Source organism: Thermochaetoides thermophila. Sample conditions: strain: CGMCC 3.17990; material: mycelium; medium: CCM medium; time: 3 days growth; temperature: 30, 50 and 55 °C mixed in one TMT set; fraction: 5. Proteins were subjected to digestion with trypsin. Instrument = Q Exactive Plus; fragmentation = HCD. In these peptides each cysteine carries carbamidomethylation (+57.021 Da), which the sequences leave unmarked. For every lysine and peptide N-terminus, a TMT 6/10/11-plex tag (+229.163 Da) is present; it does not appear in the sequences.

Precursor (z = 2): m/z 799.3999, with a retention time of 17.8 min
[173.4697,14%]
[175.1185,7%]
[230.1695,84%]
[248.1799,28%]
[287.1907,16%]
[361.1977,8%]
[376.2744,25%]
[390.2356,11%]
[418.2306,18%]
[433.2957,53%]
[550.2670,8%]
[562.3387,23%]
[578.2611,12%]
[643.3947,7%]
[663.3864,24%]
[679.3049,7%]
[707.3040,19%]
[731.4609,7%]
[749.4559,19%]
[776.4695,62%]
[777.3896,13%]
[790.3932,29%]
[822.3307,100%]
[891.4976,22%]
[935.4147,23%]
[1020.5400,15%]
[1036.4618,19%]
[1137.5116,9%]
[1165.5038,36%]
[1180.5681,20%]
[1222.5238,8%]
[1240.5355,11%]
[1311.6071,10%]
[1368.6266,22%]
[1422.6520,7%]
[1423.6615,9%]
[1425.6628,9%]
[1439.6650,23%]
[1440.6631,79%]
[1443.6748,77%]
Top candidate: GMCEDLTEGK
Estimated probability: 0.99
Modified residues: only the fixed ones
Formula: C60[13C]8H114N14[15N]2O23S2
Calculated monoisotopic mass: 1596.7893 Da
Error: -2.6 ppm
Share of listed intensity explained: 66%
Backbone bonds with an ion: 9 of 9
Protein's organism: Chaetomium thermophilum
Peak identities: intact tag 230.17 | b1 287.19 | y1 376.27 | a2 390.24 | b2 418.23 | y2 433.30 | a3 550.27 | y3 562.34 | b3 578.26 | y4 663.39 | a4 679.30 | b4 707.30 | y5 776.47 | p-H2O²⁺ 790.39 | b5 822.33 | y6 891.50 | b6 935.41 | y7 1020.54 | b7 1036.46 | a8 1137.51 | b8 1165.50 | y8 1180.57 | b9 1222.52 | y9 1311.61